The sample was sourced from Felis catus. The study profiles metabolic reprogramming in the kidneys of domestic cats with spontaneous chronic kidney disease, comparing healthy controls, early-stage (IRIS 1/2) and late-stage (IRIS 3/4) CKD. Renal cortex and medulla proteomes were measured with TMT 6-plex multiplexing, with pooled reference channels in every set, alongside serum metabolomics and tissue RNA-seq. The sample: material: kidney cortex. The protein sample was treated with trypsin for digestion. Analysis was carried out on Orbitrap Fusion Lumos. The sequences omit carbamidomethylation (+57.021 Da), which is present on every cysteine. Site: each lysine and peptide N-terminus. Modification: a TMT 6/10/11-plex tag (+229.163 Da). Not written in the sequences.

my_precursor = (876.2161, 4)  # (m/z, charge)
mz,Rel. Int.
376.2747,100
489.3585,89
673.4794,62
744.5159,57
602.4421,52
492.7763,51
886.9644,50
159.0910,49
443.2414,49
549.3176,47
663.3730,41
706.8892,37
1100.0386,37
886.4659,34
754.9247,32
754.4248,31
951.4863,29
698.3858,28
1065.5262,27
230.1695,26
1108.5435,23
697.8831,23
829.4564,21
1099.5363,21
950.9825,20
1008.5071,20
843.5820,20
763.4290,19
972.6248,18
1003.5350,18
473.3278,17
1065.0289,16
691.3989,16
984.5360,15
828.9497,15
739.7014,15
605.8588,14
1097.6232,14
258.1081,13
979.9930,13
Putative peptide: NVTFHGVLLDSLMDEGGNSWQEVAALLK 0.99
PTMs: only the fixed ones | Elemental formula: C151[13C]8H251N37[15N]2O47S | Monoisotopic mass: 3500.8379 Da | Precursor error: -0.8 ppm | Matched intensity: 95% | Cleavages seen: 20 of 27 | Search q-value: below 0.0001 | Protein match: Fatty acid synthase (FASN, A0ABI7YDG3) | Protein positions: 1943-1970 | Protein's organism: Felis catus | Stretches of unproven order: N1-F4, H5-G6, G16-N18, W20-Q21
Labelled peaks: imm W (159.0910), tag ion (230.1695), internal-QE (258.1081), y1 (376.2747), b6 2+ (443.2414), y2 (489.3585), b7 2+ (492.7763), b8 2+ (549.3176), y3 (602.4421), b9 2+ (605.8588), b10 2+ (663.3730), y4 (673.4794), b4 (691.3989), b11-H2O 2+ (697.8831), b11-H2O 2+ isotope (698.3858), b11 2+ (706.8892), y5 (744.5159), b12-H2O 2+ (754.4248), b12-H2O 2+ isotope (754.9247), b12 2+ (763.4290), b13 2+ (828.9497), b13 2+ isotope (829.4564), y6 (843.5820), b14 2+ (886.4659), b14 2+ isotope (886.9644), b15 2+ (950.9825), b15 2+ isotope (951.4863), y7 (972.6248), y16-H2O 2+ (979.9930), b7 (984.5360), b18 2+ (1065.0289), b18 2+ isotope (1065.5262), b8 (1097.6232), b19-H2O 2+ (1099.5363), b19-NH3 2+ (1100.0386), b19 2+ (1108.5435)